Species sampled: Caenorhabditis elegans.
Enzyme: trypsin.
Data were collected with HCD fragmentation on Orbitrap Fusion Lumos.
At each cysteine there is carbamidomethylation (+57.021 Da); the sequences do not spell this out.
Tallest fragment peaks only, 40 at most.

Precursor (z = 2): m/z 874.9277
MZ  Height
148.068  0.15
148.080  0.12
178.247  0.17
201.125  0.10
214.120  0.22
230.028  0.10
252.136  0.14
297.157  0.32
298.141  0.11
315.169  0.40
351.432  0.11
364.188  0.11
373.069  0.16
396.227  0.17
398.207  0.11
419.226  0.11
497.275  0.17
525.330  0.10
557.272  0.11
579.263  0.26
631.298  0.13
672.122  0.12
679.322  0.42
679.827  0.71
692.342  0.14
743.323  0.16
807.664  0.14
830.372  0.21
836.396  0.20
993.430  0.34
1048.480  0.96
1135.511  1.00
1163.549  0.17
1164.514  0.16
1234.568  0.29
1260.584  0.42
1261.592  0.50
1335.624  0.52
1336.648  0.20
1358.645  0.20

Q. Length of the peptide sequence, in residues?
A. Peptide length = 18 residues.

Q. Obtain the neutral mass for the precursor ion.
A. First m/z − 1.00728, then × 2: 1747.841 Da.

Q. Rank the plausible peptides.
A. VNTVTVSPDGSLCASGGK
Reliability: firm

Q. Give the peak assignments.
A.
- 419.226: y5
- 579.263: y6
- 692.342: y7
- 836.396: y9
- 1048.480: y11
- 1135.511: y12
- 1234.568: y13
- 1335.624: y14
- 214.120: b2
- 315.169: b3
- 297.157: b3-H2O
- 298.141: b3-NH3
- 396.227: b4-H2O
- 497.275: b5-H2O
- 201.125: int(TV)

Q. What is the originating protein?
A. Small ribosomal subunit protein RACK1 (rack-1, Q21215), residues 201 to 218.

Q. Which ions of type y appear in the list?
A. y5, y6, y7, y9, y11, y12, y13 and y14.

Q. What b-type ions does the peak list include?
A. b2 and b3.